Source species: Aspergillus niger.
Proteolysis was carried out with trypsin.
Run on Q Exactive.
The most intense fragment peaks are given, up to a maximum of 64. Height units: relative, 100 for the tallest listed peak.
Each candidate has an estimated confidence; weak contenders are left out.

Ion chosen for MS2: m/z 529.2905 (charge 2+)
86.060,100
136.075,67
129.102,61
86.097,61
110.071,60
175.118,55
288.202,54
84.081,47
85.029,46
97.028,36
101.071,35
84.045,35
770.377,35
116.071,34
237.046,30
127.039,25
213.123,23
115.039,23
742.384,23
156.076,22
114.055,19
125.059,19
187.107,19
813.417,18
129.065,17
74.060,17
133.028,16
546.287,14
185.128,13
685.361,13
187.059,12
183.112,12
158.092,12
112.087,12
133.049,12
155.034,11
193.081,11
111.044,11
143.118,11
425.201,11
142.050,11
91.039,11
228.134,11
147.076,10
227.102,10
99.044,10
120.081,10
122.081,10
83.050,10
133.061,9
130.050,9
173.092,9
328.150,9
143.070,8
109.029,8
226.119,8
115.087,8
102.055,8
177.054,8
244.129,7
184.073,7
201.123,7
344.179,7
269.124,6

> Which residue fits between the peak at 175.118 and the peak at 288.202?
They sit 113.084 apart, and that matches leucine or isoleucine (L/I) (residue mass 113.084).

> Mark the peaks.
* 84.045 = imm E-H2O
* 86.097 = imm L/I
* 101.071 = a2+
* 102.055 = imm E
* 112.087 = imm R-NH3
* 129.065 = b2+
* 158.092 = y1-NH3+
* 175.118 = y1+
* 228.134 = b3+
* 288.202 = y2+
* 546.287 = y4+
* 685.361 = y5-NH3+
* 742.384 = a7+
* 770.377 = b7+
* 813.417 = y6-NH3+

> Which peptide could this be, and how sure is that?
GAVQREELR (firm, 98%)

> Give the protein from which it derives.
Aspartic endopeptidase (pepAb, A1YWA5), residues 412 to 420; the same sequence is also encoded elsewhere (other genes: 2).